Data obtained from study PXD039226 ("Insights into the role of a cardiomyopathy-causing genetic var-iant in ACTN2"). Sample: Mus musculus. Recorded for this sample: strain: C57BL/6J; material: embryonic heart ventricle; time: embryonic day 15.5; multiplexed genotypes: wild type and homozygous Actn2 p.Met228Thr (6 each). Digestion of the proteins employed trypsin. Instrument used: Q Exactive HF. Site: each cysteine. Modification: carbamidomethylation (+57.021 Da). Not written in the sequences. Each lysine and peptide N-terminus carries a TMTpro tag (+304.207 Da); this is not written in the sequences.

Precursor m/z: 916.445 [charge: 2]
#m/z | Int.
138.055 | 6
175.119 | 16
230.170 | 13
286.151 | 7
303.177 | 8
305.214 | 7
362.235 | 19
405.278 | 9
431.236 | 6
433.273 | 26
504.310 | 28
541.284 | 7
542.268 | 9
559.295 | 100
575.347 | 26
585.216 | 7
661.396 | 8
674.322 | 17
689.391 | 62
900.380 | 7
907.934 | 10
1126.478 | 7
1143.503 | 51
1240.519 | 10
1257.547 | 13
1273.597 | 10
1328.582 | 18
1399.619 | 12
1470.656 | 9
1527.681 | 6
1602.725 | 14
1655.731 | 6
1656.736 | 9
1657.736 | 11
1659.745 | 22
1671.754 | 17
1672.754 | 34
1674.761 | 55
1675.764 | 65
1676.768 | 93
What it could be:
1. GAAANPENEDQQQR [secure]
Elemental formula: C67[13C]7H119N23[15N]2O29 | Monoisotopic mass: 1830.8781 Da | Cleavages seen: 10 of 13 | From protein: Talin-2 (Tln2, Q71LX4) | Residues: 880-893 | Organism: Mus musculus | Observed mass: 1830.875 Da | Stretches of unproven order: P6-E9
Matched peaks: 175.119 -> y1, 303.177 -> y2, 431.236 -> y3, 559.295 -> y4, 674.322 -> y5, 1143.503 -> y9, 1257.547 -> y10, 1328.582 -> y11, 1399.619 -> y12, 1470.656 -> y13, 362.235 -> b1, 433.273 -> b2, 504.310 -> b3, 575.347 -> b4, 689.391 -> b5, 1273.597 -> b10, 286.151 -> y2-NH3, 541.284 -> y4-H2O, 542.268 -> y4-NH3, 900.380 -> y7-NH3, 1126.478 -> y9-NH3, 1240.519 -> y10-NH3, 405.278 -> a2, 661.396 -> a5, 907.934 -> prec-NH3²⁺, 585.216 -> int PENED, 305.214 -> cleaved tag